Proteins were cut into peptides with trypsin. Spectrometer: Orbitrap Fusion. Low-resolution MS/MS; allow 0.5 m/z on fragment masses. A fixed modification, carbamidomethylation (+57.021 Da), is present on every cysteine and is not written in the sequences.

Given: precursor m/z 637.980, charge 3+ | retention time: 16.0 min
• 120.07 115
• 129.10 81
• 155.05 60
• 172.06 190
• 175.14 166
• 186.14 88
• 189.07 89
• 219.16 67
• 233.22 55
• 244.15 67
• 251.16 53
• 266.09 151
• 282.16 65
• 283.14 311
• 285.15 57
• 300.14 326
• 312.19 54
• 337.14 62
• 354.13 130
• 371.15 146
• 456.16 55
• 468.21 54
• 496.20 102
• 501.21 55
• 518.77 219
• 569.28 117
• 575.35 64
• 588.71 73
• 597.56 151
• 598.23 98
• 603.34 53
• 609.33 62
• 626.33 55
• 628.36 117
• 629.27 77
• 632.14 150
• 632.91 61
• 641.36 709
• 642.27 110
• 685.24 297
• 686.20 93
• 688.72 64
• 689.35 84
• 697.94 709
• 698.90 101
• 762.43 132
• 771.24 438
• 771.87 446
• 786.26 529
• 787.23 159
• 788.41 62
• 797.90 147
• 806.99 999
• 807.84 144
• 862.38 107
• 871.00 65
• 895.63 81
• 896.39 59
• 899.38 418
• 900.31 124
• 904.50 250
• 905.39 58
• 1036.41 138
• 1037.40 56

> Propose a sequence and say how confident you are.
NGQAFLSGTHLTGGGAMHR (secure)

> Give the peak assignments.
y_1 = 175.14 | y_2 = 312.19 | y_6 = 628.36 | y_7 = 685.24 | y_8 = 786.26 | y_10 = 1036.41 | y_10^2 = 518.77 | y_11^2 = 569.28 | y_12^2 = 597.56 | y_13^2 = 641.36 | y_14^2 = 697.94 | y_15^2 = 771.87 | y_16^2 = 806.99 | y_17^2 = 871.00 | b_2 = 172.06 | b_3 = 300.14 | b_4 = 371.15 | b_4^2 = 186.14 | y_4-18 = 496.20 | y_12-18^2 = 588.71 | y_15-18^2 = 762.43 | y_16-18^2 = 797.90 | b_2-17 = 155.05 | b_3-18 = 282.16 | b_3-17 = 283.14 | b_4-17 = 354.13 | b_5-17 = 501.21 | a_6 = 603.34 | y_17-17^2 or y_17-18^2 = 862.38 | y_9 or y_18^2 = 899.38 | imm(F) = 120.07 | y_7 M+1 = 686.20 | y_8 M+1 = 787.23 | y_10 M+1 = 1037.40

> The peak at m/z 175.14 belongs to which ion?
The peak at m/z 175.14 comes from y_1, that is, the last residue (R), charge 1+.

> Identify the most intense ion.
Peak at m/z 806.99, assigned y_16^2: the last 16 residues (AFLSGTHLTGGGAMHR), charge 2+.

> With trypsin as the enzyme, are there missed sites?
Missed cleavages: none.

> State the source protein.
Ribosomal RNA-processing protein 42 (Rrp42, Q29QQ9, Drosophila melanogaster), residues 234 to 252.